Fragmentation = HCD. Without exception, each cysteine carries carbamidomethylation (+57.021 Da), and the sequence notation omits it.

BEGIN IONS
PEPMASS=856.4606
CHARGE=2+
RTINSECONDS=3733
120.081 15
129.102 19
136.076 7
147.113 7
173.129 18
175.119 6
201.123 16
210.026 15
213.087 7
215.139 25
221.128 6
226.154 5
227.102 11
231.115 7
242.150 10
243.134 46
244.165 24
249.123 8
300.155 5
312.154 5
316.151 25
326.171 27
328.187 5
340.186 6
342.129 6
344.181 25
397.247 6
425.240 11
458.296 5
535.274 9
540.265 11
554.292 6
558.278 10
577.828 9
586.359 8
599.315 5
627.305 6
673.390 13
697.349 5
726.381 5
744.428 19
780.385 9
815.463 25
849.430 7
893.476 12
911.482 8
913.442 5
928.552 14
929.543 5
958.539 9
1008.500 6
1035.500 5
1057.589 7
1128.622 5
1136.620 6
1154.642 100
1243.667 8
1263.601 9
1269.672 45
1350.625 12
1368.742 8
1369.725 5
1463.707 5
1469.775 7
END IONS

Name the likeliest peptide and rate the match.
LETVDPELAASGATLPK 99%

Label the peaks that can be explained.
y1-H2O at 129.102, y1 at 147.113, internal-TV-CO at 173.129, internal-TV at 201.123, internal-DP at 213.087, a2 at 215.139, y2-H2O at 226.154, internal-PE at 227.102, b2 at 243.134, y2 at 244.165, internal-VDP at 312.154, internal-TVD at 316.151, b3-H2O at 326.171, internal-PEL at 340.186, internal-DPE at 342.129, b3 at 344.181, b4-H2O at 425.240, y4 at 458.296, b5-H2O at 540.265, b5 at 558.278, y12++ at 577.828, y6 at 586.359, y7 at 673.390, y8 at 744.428, y9 at 815.463, y10 at 928.552, y11 at 1057.589, y12-H2O at 1136.620, y12 at 1154.642, y13 at 1269.672, y14 at 1368.742, y15 at 1469.775

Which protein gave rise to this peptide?
Ubiquitin carboxyl-terminal hydrolase 7 (USP7, Q93009), residues 662 to 678.

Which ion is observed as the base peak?
m/z 1154.642 represents y12, namely the last 12 residues (PELAASGATLPK), charge 1+.